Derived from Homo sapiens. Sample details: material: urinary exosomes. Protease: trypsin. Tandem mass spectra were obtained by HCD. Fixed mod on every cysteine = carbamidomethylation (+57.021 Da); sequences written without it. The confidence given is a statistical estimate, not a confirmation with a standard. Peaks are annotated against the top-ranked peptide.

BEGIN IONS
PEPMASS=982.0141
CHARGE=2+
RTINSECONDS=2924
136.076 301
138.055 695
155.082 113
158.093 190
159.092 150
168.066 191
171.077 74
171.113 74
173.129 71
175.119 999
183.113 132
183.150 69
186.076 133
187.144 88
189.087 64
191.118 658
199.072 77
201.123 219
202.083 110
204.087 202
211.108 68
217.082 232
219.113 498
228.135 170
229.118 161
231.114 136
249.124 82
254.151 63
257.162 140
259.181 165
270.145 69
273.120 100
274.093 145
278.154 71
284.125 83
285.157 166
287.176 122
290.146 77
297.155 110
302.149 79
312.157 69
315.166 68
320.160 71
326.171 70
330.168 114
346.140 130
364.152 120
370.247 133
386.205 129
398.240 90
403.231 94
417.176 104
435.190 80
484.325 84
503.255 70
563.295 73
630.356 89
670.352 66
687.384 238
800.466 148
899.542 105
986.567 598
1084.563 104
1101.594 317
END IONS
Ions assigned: 175.119 -> y1 +R, 290.146 -> y2 +D, 403.231 -> y3 +L, 630.356 -> y6 +GGI, 687.384 -> y7 +G, 800.466 -> y8 +L, 899.542 -> y9 +V, 986.567 -> y10 +S, 1101.594 -> y11 +N[+0.9840], 219.113 -> b2 +AF, 320.160 -> b3 +T, 435.190 -> b4 +D, 158.093 -> y1-17, 273.120 -> y2-17, 386.205 -> y3-17, 670.352 -> y7-17, 1084.563 -> y11-17, 302.149 -> b3-18, 417.176 -> b4-18, 191.118 -> a2, 171.113 -> internal LG, 173.129 -> internal SI-28, 183.113 -> internal SI-18, 189.087 -> internal TD-28, 199.072 -> internal TD-18, 201.123 -> internal SI, 202.083 -> internal NS, 217.082 -> internal TD, 228.135 -> internal LN, 229.118 -> internal DL, 231.114 -> internal FT-18, 249.124 -> internal FT, 285.157 -> internal LGGG, 297.155 -> internal LNS-18, 312.157 -> internal TDL-18, 315.166 -> internal LNS, 330.168 -> internal TDL, 346.140 -> internal FTD-18, 364.152 -> internal FTD
Putative peptide: AFTDLNSIN[+0.9840]SVLGGGILDR (confidence 99%)
Modifications: deamidation on N9
Chemical formula: C85H139N23O30
Monoisotopic mass: 1962.0058 Da
Explained intensity: 67%
Protein: Prominin-1 (PROM1, O43490)
Protein positions: 226-244
Taxon: Homo sapiens
Precursor neutral mass: 1962.014 Da
Order not fixed by the main ion series: A1-F2, L5-I8, G14-I16